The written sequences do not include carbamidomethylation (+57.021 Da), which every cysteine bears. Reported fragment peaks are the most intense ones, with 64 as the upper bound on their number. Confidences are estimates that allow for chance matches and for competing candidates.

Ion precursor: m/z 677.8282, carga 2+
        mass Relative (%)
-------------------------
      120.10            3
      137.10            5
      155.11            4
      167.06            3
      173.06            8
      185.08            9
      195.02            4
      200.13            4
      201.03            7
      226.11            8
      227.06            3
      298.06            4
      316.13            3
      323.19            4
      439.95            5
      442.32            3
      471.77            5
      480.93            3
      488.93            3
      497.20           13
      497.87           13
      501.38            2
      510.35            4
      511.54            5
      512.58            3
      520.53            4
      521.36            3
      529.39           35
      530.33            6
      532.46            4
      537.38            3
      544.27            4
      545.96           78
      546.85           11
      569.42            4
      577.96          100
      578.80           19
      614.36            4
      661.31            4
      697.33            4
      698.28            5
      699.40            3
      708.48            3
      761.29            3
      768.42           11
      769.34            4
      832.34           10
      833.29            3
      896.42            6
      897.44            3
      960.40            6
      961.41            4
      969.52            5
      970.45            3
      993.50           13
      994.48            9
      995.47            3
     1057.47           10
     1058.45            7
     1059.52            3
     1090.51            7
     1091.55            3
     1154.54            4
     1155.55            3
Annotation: 185.08 -> y1 +R[+10.0083], 316.13 -> y2 +M, 614.36 -> y5 +NAL, 761.29 -> y6 +M[+15.9949], 832.34 -> y7 +A, 960.40 -> y8 +Q, 1057.47 -> y9 +P, 529.39 -> y9²⁺, 1154.54 -> y10 +P, 577.96 -> y10²⁺, 201.03 -> b2 +AE, 298.06 -> b3 +P, 167.06 -> y1-H2O, 173.06 -> a2, 833.29 -> y7 M+1, 961.41 -> y8 M+1, 1058.45 -> y9 M+1, 1155.55 -> y10 M+1
Call: AEPPQAM[+15.9949]NALMR[+10.0083] - very high, 99%
Calculated monoisotopic mass: 1353.6409 Da; Precursor error: +0.7 ppm; Share of listed intensity explained: 41%; Bonds covered: 8 of 11; Protein: Interleukin enhancer-binding factor 3 (ILF3, Q12906); Protein's organism: Homo sapiens; Precursor neutral mass: 1353.642 Da; Residues whose order the peaks leave open: A1-E2, N8-L10

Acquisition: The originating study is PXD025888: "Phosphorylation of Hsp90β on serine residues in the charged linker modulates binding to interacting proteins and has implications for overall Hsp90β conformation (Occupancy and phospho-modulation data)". Source species: Homo sapiens. Tandem mass spectra were obtained on Orbitrap Fusion. Expect fragment mass errors of up to 0.5 m/z.